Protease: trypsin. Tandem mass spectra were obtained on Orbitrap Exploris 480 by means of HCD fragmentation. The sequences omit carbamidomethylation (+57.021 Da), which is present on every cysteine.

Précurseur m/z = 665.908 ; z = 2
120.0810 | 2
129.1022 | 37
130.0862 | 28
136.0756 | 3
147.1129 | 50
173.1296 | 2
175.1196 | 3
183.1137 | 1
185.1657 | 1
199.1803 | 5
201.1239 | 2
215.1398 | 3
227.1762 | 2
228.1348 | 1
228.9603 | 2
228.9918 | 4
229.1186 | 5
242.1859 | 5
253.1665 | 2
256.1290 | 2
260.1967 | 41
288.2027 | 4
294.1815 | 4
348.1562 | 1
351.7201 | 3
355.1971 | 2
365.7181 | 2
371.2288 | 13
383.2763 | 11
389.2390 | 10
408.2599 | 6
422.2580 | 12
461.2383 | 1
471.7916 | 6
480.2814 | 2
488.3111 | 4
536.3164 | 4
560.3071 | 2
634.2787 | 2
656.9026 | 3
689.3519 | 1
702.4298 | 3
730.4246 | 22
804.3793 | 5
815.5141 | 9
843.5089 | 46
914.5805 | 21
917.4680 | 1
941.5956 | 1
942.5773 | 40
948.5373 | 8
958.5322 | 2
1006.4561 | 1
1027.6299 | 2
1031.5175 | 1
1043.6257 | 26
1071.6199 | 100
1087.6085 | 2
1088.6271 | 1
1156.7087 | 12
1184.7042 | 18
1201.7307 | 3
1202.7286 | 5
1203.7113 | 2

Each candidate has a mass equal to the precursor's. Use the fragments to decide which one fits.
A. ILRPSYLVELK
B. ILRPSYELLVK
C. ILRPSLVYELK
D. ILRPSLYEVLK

ILRPSYLVELK, candidate A.

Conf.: almost certain
Fragment ions: 129.1022: y1-H2O+, 130.0862: y1-NH3+, 136.0756: imm Y, 147.1129: y1+, 199.1803: a2+, 227.1762: b2+, 229.1186: internal VE, 242.1859: y2-H2O+, 260.1967: y2+, 348.1562: internal PSY, 365.7181: b6++, 371.2288: y3-H2O+, 383.2763: b3+, 389.2390: y3+, 422.2580: b7++, 461.2383: internal PSYL, 471.7916: b8++, 488.3111: y4+, 536.3164: b9++, 560.3071: internal PSYLV, 656.9026: precursor-H2O++, 689.3519: internal PSYLVE, 702.4298: a6+, 730.4246: b6+, 815.5141: a7+, 843.5089: b7+, 914.5805: a8+, 942.5773: b8+, 948.5373: y8+, 1043.6257: a9+, 1071.6199: b9+, 1087.6085: y9-NH3+, 1156.7087: a10+, 1184.7042: b10+
Likely co-fragmented peptide: VTVNIGLGESGER (2+), giving 175.1196: y1+, 201.1239: b2+, 634.2787: y6+, 804.3793: y8+, 917.4680: y9+, 1031.5175: y10+